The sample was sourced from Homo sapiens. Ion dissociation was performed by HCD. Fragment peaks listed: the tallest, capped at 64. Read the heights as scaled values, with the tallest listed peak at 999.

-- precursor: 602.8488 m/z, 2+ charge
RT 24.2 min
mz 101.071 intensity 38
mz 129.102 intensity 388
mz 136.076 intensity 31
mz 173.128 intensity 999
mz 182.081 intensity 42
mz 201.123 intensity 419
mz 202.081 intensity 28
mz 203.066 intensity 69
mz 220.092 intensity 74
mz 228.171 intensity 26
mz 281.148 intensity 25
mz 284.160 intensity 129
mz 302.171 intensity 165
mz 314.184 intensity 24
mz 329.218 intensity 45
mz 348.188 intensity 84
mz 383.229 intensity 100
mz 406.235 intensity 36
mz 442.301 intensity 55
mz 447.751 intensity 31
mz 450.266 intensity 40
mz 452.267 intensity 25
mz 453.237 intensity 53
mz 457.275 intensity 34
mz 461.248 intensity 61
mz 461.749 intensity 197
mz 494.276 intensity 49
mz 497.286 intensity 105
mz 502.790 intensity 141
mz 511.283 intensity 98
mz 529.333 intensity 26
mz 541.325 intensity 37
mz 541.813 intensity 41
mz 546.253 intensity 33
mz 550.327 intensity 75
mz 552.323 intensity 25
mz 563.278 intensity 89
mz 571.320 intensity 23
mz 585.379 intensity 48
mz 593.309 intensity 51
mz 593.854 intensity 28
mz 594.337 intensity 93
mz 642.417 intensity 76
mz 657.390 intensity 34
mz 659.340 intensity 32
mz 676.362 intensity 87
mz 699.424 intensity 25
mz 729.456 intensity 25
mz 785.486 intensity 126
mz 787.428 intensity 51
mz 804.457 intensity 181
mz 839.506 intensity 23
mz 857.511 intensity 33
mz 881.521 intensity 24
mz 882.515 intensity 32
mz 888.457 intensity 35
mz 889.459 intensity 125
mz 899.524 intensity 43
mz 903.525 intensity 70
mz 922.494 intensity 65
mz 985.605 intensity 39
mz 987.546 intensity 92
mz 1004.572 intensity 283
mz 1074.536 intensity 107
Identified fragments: 220.092 is y2, 348.188 is y3, 563.278 is y5, 676.362 is y6, 804.457 is y7, 903.525 is y8, 452.267 is y8++, 1004.572 is y9, 502.790 is y9++, 552.323 is y10++, 201.123 is b2, 302.171 is b3, 529.333 is b5, 642.417 is b6, 729.456 is b7, 857.511 is b8, 985.605 is b9, 550.327 is b10++, 202.081 is y2-H2O, 203.066 is y2-NH3, 546.253 is y5-NH3, 659.340 is y6-NH3, 787.428 is y7-NH3, 987.546 is y9-NH3, 494.276 is y9-NH3++, 284.160 is b3-H2O, 383.229 is b4-H2O, 839.506 is b8-H2O, 541.325 is b10-H2O++, 541.813 is b10-NH3++, 173.128 is a2, 594.337 is precursor-NH3++, 228.171 is internal VK, 329.218 is internal TVK, 442.301 is internal TVKI, 457.275 is internal KISQ, 101.071 is Imm-Q
First choice: TVTVKISQKNS, probability 99%
Modifications: none
Molecular formula: C51H93N15O18
Precursor mass error: +0.6 ppm
Backbone bonds with an ion: 10 of 10
Measured neutral mass: 1203.683 Da
Order not fixed by the main ion series: none